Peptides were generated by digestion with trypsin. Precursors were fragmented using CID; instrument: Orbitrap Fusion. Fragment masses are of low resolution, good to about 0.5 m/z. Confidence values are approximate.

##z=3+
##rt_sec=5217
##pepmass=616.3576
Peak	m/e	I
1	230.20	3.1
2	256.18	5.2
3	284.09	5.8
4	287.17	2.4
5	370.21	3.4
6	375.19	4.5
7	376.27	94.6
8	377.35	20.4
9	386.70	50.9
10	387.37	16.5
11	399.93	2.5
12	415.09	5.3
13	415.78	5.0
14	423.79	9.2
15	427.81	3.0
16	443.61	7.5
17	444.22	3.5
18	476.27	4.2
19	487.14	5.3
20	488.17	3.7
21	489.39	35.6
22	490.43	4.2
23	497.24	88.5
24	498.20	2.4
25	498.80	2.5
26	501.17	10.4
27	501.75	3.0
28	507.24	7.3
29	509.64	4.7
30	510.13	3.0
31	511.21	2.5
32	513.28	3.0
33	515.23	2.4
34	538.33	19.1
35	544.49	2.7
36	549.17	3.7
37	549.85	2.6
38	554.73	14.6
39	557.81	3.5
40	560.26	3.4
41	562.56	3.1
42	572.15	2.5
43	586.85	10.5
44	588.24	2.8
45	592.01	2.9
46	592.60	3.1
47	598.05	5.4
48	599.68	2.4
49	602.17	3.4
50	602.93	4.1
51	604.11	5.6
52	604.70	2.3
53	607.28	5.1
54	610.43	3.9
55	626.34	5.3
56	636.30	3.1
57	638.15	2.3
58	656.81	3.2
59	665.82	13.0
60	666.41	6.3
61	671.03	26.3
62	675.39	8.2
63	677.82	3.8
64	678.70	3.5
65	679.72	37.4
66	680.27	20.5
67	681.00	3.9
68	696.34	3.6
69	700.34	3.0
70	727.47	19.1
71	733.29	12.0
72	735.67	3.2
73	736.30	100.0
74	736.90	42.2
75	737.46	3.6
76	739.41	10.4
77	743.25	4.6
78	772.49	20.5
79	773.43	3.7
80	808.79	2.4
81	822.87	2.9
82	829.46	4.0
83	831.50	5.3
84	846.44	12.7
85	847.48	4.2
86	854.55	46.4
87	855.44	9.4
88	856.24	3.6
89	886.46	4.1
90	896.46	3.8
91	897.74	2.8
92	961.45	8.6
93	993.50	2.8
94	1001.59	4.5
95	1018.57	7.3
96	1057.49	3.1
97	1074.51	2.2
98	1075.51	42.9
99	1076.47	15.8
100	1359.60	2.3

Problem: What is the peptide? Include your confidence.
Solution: [TMT6plex]-FGGELIDGGPWLK[TMT6plex], 0.99

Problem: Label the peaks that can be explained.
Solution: {"b12^2 or y12^2": 736.30, "y1": 376.27, "y4^2": 386.70, "b9": 1075.51, "b11^2": 679.72, "y2": 489.39, "b11-18^2": 671.03, "y4": 772.49, "y1 isotope": 377.35, "b9^2": 538.33, "b9 isotope": 1076.47, "b6": 846.44, "b5": 733.29, "b10^2": 586.85, "y7^2 or b8-18^2": 501.17, "b6^2": 423.79, "b7": 961.45, "y3": 675.39, "b8": 1018.57, "y7": 1001.59, "y2 isotope": 490.43, "b6 isotope": 847.48, "y6": 886.46, "y5": 829.46, "y4 isotope": 773.43, "y8^2": 557.81}